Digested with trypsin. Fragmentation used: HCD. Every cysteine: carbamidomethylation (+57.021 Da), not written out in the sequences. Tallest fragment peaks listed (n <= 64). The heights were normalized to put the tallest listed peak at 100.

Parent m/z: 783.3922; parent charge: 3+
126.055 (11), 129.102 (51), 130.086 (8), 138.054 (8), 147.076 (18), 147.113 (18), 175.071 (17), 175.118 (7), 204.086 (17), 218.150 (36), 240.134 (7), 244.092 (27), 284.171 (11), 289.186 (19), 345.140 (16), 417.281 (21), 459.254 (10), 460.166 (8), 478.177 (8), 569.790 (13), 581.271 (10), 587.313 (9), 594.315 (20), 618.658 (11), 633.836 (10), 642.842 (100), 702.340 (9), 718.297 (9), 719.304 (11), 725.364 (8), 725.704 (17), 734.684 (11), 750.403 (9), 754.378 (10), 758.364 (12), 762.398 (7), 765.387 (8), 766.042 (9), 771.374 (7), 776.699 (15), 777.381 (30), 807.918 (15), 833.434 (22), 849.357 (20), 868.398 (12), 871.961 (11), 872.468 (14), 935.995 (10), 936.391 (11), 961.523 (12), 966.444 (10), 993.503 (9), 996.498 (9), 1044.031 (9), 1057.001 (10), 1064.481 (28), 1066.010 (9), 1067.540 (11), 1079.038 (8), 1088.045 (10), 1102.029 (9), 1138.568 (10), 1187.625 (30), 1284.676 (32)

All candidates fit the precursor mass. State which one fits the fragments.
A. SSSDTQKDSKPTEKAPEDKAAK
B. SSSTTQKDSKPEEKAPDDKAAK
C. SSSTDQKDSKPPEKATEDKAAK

C, peptide SSSTDQKDSKPPEKATEDKAAK.

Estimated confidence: 99%
Marked peaks:
m/z 129.102: y1-H2O
m/z 130.086: y1-NH3
m/z 147.076: a2
m/z 147.113: y1
m/z 175.071: b2
m/z 218.150: y2
m/z 244.092: b3-H2O
m/z 289.186: y3
m/z 345.140: b4-H2O
m/z 417.281: y4
m/z 459.254: int KDSK
m/z 460.166: b5-H2O
m/z 478.177: b5
m/z 581.271: b11++
m/z 594.315: y11++
m/z 633.836: y12-H2O++
m/z 642.842: y12++
m/z 725.364: y20+++
m/z 725.704: y20+++ iso1
m/z 750.403: y14++
m/z 754.378: y21+++
m/z 758.364: b14++
m/z 762.398: y7
m/z 777.381: prec-H2O+++
m/z 807.918: y15++
m/z 833.434: y8
m/z 849.357: b8
m/z 871.961: y16++
m/z 872.468: y16++ iso1
m/z 935.995: y17++
m/z 936.391: b9
m/z 961.523: y9
m/z 966.444: b18++
m/z 993.503: y18++
m/z 1044.031: y19++
m/z 1057.001: b20-H2O++
m/z 1064.481: b10
m/z 1066.010: b20++
m/z 1079.038: y20-NH3++
m/z 1187.625: y11
m/z 1284.676: y12